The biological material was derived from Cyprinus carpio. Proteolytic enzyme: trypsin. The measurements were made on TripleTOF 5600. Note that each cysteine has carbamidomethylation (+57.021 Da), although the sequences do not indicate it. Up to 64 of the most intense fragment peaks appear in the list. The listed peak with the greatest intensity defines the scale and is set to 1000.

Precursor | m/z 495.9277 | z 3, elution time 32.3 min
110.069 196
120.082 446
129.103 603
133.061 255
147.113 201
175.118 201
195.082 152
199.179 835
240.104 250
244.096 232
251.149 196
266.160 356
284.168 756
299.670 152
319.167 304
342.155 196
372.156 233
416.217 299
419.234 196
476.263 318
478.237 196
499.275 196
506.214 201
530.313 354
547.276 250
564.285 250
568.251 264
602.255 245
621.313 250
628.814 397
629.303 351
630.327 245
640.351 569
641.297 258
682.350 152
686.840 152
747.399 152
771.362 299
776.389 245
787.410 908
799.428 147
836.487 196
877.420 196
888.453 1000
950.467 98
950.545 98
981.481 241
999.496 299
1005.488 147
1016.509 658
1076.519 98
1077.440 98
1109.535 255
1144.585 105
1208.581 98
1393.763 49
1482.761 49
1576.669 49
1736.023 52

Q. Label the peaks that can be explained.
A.
mz,ion
147.11,y1 +K
284.17,y2 +H
640.35,y5 +ENL
787.41,y6 +F
888.45,y7 +T
1016.51,y8 +Q
1144.59,y9 +Q
686.84,y11++ +ID
129.10,y1-H2O
266.16,y2-H2O
999.50,y8-NH3
564.29,y9-NH3++
682.35,b6-NH3
199.18,a2
251.15,LH internal
110.07,immonium H
120.08,immonium F

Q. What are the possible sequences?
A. {"IIDQQTFENLHK": "99%"}

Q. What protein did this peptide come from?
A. Epiplakin-like isoform X1 (LOC109112337, A0A9Q9Z5V9), residues 243 to 254 (shared; other genes: 4).